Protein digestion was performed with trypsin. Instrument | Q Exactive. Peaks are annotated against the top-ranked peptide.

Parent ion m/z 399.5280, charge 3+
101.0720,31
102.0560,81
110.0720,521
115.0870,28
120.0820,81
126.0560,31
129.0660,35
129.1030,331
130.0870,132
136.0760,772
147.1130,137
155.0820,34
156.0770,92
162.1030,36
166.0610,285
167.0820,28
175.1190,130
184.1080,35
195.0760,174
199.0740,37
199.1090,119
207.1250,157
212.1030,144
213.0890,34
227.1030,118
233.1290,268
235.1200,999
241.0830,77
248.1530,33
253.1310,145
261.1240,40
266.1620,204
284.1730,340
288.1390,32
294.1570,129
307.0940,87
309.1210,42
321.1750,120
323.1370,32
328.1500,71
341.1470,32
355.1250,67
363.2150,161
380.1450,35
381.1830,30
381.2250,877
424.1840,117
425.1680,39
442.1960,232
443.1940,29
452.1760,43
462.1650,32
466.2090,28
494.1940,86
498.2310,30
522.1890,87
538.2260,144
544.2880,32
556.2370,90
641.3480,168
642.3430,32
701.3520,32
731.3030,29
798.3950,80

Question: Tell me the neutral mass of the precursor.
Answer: Evaluating 3 × (m/z − 1.00728) gives 1195.562 Da.

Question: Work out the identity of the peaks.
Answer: 147.1130 = y1, 284.1730 = y2, 381.2250 = y3, 544.2880 = y4, 641.3480 = y5, 321.1750 = y5²⁺, 212.1030 = b2, 341.1470 = b3, 442.1960 = b4, 556.2370 = b5, 129.1030 = y1-H2O, 130.0870 = y1-NH3, 266.1620 = y2-H2O, 363.2150 = y3-H2O, 195.0760 = b2-NH3, 323.1370 = b3-H2O, 424.1840 = b4-H2O, 425.1680 = b4-NH3, 538.2260 = b5-H2O, 184.1080 = a2, 199.1090 = int PE-CO, 207.1250 = int PH-CO, 227.1030 = int PE, 233.1290 = int PY-CO, 235.1200 = int PH, 261.1240 = int PY, 328.1500 = int PET, 102.0560 = imm. E, 110.0720 = imm. H, 136.0760 = imm. Y

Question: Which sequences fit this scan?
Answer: NPETNPYPHK
Probability: 0.98

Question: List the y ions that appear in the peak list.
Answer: y1, y2, y3, y4 and y5.

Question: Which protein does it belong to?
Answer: lysine--tRNA ligase (NCU04020, Q1K609), residues 92 to 101.

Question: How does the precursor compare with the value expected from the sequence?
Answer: The theoretical value, m/z 399.5280, yields a relative error of 0.0 ppm.